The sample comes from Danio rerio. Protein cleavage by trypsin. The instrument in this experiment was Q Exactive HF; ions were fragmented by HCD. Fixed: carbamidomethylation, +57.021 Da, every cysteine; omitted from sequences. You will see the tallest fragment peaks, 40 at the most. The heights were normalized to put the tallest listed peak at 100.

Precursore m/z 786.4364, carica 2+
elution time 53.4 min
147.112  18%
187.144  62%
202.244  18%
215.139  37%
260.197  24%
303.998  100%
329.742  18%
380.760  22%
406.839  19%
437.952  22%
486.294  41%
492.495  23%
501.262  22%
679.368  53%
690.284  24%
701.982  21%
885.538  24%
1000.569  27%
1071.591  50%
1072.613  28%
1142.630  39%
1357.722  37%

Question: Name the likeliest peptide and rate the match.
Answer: TLSQAADALSKPELK, 99%

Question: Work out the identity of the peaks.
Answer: 147.112 (y1), 187.144 (a2), 215.139 (b2), 260.197 (y2), 486.294 (y4), 501.262 (b5), 679.368 (y13²⁺), 885.538 (y8), 1000.569 (y9), 1071.591 (y10), 1142.630 (y11), 1357.722 (y13)

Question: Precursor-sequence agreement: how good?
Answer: The computed m/z is 786.4356; the error is therefore +1.0 ppm.

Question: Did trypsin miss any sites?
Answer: Zero missed sites.

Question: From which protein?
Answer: Saccharopine dehydrogenase-like oxidoreductase (sccpdhb, Q5XJV1), residues 58 to 72.

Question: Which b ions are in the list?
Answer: b2 and b5.